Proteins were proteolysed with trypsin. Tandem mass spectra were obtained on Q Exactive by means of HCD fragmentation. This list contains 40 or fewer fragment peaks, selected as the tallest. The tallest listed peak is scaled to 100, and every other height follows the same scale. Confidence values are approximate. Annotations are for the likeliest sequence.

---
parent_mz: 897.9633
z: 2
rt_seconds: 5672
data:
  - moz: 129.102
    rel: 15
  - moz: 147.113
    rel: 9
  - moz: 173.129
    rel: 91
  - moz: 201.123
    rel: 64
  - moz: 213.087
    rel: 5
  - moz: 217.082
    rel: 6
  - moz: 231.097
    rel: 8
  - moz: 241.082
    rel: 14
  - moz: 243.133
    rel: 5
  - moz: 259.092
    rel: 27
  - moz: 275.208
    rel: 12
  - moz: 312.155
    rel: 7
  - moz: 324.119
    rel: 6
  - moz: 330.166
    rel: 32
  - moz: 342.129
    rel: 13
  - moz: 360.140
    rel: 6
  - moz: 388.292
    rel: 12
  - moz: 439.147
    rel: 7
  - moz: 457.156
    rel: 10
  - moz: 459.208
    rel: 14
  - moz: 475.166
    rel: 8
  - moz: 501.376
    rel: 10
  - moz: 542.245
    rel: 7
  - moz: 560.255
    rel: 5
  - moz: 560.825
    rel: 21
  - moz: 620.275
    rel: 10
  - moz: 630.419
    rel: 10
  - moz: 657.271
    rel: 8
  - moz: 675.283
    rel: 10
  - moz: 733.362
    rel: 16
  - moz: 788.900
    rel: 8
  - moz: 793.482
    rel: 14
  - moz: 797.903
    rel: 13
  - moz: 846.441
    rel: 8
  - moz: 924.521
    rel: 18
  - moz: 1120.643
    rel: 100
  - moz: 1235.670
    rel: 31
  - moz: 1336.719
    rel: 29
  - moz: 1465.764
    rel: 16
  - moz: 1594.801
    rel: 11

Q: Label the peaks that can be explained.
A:
147.11,y1 +K
275.21,y2 +K
388.29,y3 +L
501.38,y4 +I
630.42,y5 +E
793.48,y6 +Y
924.52,y7 +M
1120.64,y9 +PV
560.83,y9++
1235.67,y10 +D
1336.72,y11 +T
1465.76,y12 +E
1594.80,y13 +E
797.90,y13++
201.12,b2 +SL
330.17,b3 +E
459.21,b4 +E
560.26,b5 +T
675.28,b6 +D
129.10,y1-H2O
788.90,y13-H2O++
312.16,b3-H2O
542.25,b5-H2O
657.27,b6-H2O
173.13,a2
213.09,int(DP)
217.08,int(TD)
231.10,int(ET)
241.08,int(EE-H2O)
243.13,int(LE)
259.09,int(EE)
342.13,int(EET-H2O)
360.14,int(EET)
475.17,int(EETD)
620.28,int(PVMYE)
733.36,int(PVMYEI)

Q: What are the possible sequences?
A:
1) SLEETDPVMYEILKK - 99%